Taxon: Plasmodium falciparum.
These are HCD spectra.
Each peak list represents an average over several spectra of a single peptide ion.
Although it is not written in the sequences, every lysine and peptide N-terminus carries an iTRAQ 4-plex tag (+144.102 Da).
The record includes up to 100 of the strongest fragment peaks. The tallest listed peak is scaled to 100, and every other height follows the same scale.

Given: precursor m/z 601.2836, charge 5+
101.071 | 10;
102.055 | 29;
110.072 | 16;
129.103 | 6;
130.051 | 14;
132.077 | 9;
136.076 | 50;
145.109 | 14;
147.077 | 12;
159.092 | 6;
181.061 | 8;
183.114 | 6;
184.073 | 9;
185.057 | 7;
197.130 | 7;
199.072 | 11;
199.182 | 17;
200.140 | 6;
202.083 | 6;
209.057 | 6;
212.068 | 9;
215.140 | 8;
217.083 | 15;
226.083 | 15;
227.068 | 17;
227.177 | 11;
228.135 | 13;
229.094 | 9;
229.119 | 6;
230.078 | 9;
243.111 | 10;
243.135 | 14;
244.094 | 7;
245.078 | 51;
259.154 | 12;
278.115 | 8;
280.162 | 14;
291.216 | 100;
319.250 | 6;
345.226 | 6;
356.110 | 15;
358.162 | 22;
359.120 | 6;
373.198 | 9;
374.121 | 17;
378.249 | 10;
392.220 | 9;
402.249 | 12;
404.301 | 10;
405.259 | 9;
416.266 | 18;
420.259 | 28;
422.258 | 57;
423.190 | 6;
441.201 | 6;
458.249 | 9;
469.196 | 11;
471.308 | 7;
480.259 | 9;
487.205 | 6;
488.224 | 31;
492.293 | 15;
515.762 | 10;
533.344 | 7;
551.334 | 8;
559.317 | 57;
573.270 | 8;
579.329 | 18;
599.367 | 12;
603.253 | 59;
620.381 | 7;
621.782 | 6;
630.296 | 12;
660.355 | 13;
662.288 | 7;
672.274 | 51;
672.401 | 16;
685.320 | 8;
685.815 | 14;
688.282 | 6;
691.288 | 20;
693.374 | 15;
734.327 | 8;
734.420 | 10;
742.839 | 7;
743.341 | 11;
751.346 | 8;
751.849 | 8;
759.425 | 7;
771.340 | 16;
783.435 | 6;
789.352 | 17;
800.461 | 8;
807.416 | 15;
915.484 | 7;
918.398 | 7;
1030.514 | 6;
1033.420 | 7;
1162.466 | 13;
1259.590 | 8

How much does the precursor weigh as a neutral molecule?
First m/z − 1.00728, then × 5: 3001.382 Da.

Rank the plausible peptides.
- NNDDSVEDELLLNQNDDDQLHMK (prob. 99%)

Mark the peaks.
291.216 y1 | 422.258 y2 | 559.317 y3 | 280.162 y3++ | 672.401 y4 | 800.461 y5 | 915.484 y6 | 458.249 y6++ | 1030.514 y7 | 515.762 y7++ | 573.270 y8++ | 1259.590 y9 | 630.296 y9++ | 751.346 y11++ | 259.154 b1 | 373.198 b2 | 488.224 b3 | 603.253 b4 | 789.352 b6 | 918.398 b7 | 1033.420 b8 | 1162.466 b9 | 783.435 y5-NH3 | 392.220 y5-NH3++ | 621.782 y9-NH3++ | 685.320 y10-H2O++ | 685.815 y10-NH3++ | 742.839 y11-NH3++ | 672.274 b5-H2O | 771.340 b6-H2O | 199.182 int(LL-CO) | 200.140 int(LN-CO) | 202.083 int(ND-CO) | 215.140 int(EL-CO) | 217.083 int(ED-CO) | 227.068 int(ED-H2O) | 227.177 int(LL) | 228.135 int(LN) | 229.119 int(VE) | 230.078 int(ND) | 243.111 int(NQ) | 243.135 int(EL) | 244.094 int(DQ) | 245.078 int(ED) | 356.110 int(EDE-H2O) | 358.162 int(DEL) | 359.120 int(DDQ) | 374.121 int(EDE) | 487.205 int(EDEL) | 101.071 Q immonium | 102.055 E immonium | 110.072 H immonium | 145.109 intact tag | 743.341 y11-NH3++ isotope | 751.849 y11++ isotope

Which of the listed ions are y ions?
y1, y2, y3, y4, y5, y6, y7, y8, y9 and y11.

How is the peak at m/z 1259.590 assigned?
m/z: 1259.590 | Ion: y9 | Description: the last 9 residues (NDDDQLHMK), charge 1+

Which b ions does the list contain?
b1, b2, b3, b4, b6, b7, b8 and b9.